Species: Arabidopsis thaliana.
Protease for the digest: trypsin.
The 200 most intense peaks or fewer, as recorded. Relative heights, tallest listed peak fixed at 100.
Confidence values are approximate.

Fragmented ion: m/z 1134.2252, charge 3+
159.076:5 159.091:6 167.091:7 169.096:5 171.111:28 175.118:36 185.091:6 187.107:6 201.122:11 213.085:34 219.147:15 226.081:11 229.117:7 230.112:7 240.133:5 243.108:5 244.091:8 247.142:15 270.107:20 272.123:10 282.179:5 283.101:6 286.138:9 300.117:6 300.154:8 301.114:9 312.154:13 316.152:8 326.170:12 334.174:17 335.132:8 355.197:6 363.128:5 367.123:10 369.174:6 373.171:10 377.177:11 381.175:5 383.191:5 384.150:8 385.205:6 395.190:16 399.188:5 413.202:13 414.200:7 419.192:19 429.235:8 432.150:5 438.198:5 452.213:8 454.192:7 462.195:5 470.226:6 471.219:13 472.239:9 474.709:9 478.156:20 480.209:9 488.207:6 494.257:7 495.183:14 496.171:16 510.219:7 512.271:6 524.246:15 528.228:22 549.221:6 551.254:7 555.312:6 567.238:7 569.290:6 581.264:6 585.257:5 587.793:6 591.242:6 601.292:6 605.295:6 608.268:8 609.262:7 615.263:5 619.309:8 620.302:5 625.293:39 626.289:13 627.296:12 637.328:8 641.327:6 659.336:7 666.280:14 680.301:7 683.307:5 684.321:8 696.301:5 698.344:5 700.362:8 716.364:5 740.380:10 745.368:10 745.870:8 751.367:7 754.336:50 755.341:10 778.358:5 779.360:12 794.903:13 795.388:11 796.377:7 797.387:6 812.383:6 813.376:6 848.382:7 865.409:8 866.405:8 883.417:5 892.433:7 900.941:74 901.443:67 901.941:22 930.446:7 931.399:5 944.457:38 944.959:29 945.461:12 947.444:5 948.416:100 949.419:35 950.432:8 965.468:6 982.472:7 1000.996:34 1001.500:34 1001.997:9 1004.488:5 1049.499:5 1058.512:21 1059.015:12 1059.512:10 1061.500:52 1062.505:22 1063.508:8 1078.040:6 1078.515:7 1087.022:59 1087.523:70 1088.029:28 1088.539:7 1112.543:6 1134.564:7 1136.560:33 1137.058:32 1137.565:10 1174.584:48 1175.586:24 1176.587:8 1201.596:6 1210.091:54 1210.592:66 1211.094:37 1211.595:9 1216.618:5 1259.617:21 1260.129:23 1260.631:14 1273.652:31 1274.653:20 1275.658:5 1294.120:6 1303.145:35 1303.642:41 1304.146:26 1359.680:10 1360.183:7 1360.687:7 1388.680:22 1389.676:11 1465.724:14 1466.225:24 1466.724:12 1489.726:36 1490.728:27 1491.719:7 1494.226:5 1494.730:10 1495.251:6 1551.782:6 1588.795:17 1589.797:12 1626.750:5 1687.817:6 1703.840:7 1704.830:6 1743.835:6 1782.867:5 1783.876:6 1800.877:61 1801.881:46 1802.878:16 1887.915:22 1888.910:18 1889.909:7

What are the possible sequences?
AVENGPDLSVFVGDLSPDVTDVLLH[Carbamidomethyl]ETFSDR
Chance of being right: 0.90

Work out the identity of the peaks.
175.118 y1 | 377.177 y3 | 524.246 y4 | 625.293 y5 | 754.336 y6 | 948.416 y7 | 474.709 y7++ | 1061.500 y8 | 1174.584 y9 | 587.793 y9++ | 1273.652 y10 | 637.328 y10++ | 1388.680 y11 | 1489.726 y12 | 745.368 y12++ | 1588.795 y13 | 794.903 y13++ | 1800.877 y15 | 900.941 y15++ | 1887.915 y16 | 944.457 y16++ | 1000.996 y17++ | 1058.512 y18++ | 1087.022 y19++ | 1136.560 y20++ | 1210.091 y21++ | 1259.617 y22++ | 1303.145 y23++ | 1359.680 y24++ | 1465.724 y26++ | 1494.226 y27++ | 171.111 b2 | 300.154 b3 | 471.219 b5 | 796.377 b8 | 883.417 b9 | 608.268 y5-NH3 | 931.399 y7-NH3 | 1782.867 y15-H2O | 892.433 y15-NH3++ | 1049.499 y18-H2O++ | 1078.515 y19-NH3++ | 454.192 b5-NH3 | 666.280 b7-NH3 | 779.360 b8-NH3 | 865.409 b9-H2O | 169.096 internal SV-H2O | 185.091 internal SP | 187.107 internal SV | 201.122 internal LS | 213.085 internal PD | 219.147 internal VF-CO | 226.081 internal EN-H2O | 229.117 internal VE | 244.091 internal EN | 247.142 internal VF | 270.107 internal GPD | 272.123 internal VGD | 283.101 internal ENG-H2O | 286.138 internal GDL | 300.117 internal SPD | 301.114 internal ENG | 312.154 internal PDV | 316.152 internal DLS | 326.170 internal PDL | 334.174 internal SVF | 373.171 internal GDLS | 383.191 internal GPDL | 384.150 internal NGPD | 385.205 internal VGDL | 399.188 internal SPDV | 413.202 internal PDLS | 419.192 internal FVGD | 429.235 internal TDVL | 512.271 internal PDLSV | 528.228 internal PDVTD | 627.296 internal PDVTDV | 659.336 internal PDLSVF | 745.870 y12++ isotope | 755.341 y6 isotope | 797.387 b8 isotope | 866.405 b9-H2O isotope | 901.443 y15++ isotope | 901.941 y15++ 2nd isotope | 944.959 y16++ isotope | 945.461 y16++ 2nd isotope | 949.419 y7 isotope | 1001.500 y17++ isotope | 1001.997 y17++ 2nd isotope | 1059.015 y18++ isotope | 1059.512 y18++ 2nd isotope | 1062.505 y8 isotope | 1063.508 y8 2nd isotope | 1087.523 y19++ isotope | 1088.029 y19++ 2nd isotope | 1088.539 y19++ 3rd isotope | 1137.058 y20++ isotope | 1137.565 y20++ 2nd isotope | 1175.586 y9 isotope | 1176.587 y9 2nd isotope | 1210.592 y21++ isotope | 1211.094 y21++ 2nd isotope | 1211.595 y21++ 3rd isotope | 1260.129 y22++ isotope | 1260.631 y22++ 2nd isotope | 1274.653 y10 isotope | 1275.658 y10 2nd isotope | 1303.642 y23++ isotope | 1304.146 y23++ 2nd isotope | 1360.183 y24++ isotope | 1360.687 y24++ 2nd isotope | 1389.676 y11 isotope | 1466.225 y26++ isotope | 1466.724 y26++ 2nd isotope | 1490.728 y12 isotope | 1491.719 y12 2nd isotope | 1494.730 y27++ isotope | 1589.797 y13 isotope | 1783.876 y15-H2O isotope | 1801.881 y15 isotope | 1802.878 y15 2nd isotope | 1888.910 y16 isotope | 1889.909 y16 2nd isotope

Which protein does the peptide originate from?
Polyadenylate-binding protein RBP47B (RBP47B, Q0WW84), residues 195 to 225; it is shared, with other genes numbering 1.

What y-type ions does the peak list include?
y1, y3, y4, y5, y6, y7, y8, y9, y10, y11, y12, y13, y15, y16, y17, y18, y19, y20, y21, y22, y23, y24, y26 and y27.

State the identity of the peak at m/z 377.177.
m/z 377.177 is assigned as y3, that is, the last 3 residues (SDR), charge 1+.

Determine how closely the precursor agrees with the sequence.
theoretical_mz=1134.2230; error=+2.0 ppm.